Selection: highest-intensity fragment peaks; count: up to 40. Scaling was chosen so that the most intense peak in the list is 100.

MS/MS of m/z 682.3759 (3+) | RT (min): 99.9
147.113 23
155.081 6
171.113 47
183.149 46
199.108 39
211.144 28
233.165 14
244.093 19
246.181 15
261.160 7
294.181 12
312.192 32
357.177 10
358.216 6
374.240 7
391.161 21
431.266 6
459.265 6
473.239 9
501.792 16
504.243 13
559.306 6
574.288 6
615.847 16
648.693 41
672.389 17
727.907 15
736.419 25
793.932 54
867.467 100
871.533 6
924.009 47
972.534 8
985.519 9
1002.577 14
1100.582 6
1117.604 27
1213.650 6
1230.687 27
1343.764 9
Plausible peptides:
1. TPLFDQIIDMLRVEQVK: near certain, 99%
Mods: none
Error: +1.5 ppm
Matched intensity: 97%
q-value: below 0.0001
Protein match: Delta-1-pyrroline-5-carboxylate synthase (Aldh18a1, Q9Z110)
Location: 627-643
Taxon: Mus musculus
Precursor neutral mass: 2044.106 Da
Fragment assignments:
147.113	y1+ +K
246.181	y2+ +V
374.240	y3+ +Q
871.533	y7+
1002.577	y8+ +M
501.792	y8++
1117.604	y9+ +D
559.306	y9++
1230.687	y10+ +I
615.847	y10++
1343.764	y11+ +I
672.389	y11++
736.419	y12++ +Q
793.932	y13++ +D
867.467	y14++ +F
924.009	y15++ +L
972.534	y16++ +P
648.693	y16+++
199.108	b2+ +TP
312.192	b3+ +L
459.265	b4+ +F
574.288	b5+ +D
1100.582	y9-NH3+
727.907	y12-NH3++
294.181	b3-H2O+
171.113	a2+
431.266	a4+
183.149	int PL-CO
211.144	int PL
233.165	int LF-CO
244.093	int DQ
261.160	int LF
357.177	int DQI
391.161	int FDQ
473.239	int PLFD
504.243	int LFDQ

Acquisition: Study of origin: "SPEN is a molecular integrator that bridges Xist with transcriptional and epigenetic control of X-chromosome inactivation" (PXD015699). The sample comes from Mus musculus. Recorded for this sample: material: nuclear extract; extract: GFP-trap immunoprecipitate. Proteins were cut into peptides with trypsin. Instrument: Q Exactive HF-X; fragmentation: HCD.